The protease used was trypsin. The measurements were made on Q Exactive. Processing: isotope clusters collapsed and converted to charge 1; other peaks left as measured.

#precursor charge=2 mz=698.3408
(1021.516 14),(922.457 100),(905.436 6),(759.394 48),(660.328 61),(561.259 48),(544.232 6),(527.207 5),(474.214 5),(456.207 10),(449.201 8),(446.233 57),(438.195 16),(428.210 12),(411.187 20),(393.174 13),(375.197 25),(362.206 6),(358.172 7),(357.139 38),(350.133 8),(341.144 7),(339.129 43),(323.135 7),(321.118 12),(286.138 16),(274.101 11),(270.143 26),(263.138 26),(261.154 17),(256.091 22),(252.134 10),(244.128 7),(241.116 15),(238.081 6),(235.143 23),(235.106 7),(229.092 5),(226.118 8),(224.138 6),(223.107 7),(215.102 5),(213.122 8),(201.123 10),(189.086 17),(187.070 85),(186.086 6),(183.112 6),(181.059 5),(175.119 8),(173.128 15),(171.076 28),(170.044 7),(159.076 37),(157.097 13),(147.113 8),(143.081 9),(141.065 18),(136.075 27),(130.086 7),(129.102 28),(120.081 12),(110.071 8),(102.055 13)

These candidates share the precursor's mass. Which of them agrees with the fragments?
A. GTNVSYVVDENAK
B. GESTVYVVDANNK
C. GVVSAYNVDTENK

B.

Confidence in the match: 99%
Interpreted peaks:
- y1, 147.113
- y2, 261.154
- y3, 375.197
- y4, 446.233
- y5, 561.259
- y6, 660.328
- y7, 759.394
- y8, 922.457
- y9, 1021.516
- b2, 187.070
- b3, 274.101
- b5, 474.214
- y1-H2O, 129.102
- y1-NH3, 130.086
- y2-NH3, 244.128
- y3-NH3, 358.172
- y5-NH3, 544.232
- y8-NH3, 905.436
- b3-H2O, 256.091
- b4-H2O, 357.139
- b5-H2O, 456.207
- a2, 159.076
- internal ST-H2O, 171.076
- internal TV-CO, 173.128
- internal TV-H2O, 183.112
- internal AN, 186.086
- internal ST, 189.086
- internal TV, 201.123
- internal VD, 215.102
- internal NN, 229.092
- internal VY-CO, 235.143
- internal VY, 263.138
- internal VDA, 286.138
- internal VYV, 362.206
- immonium E, 102.055
- immonium Y, 136.075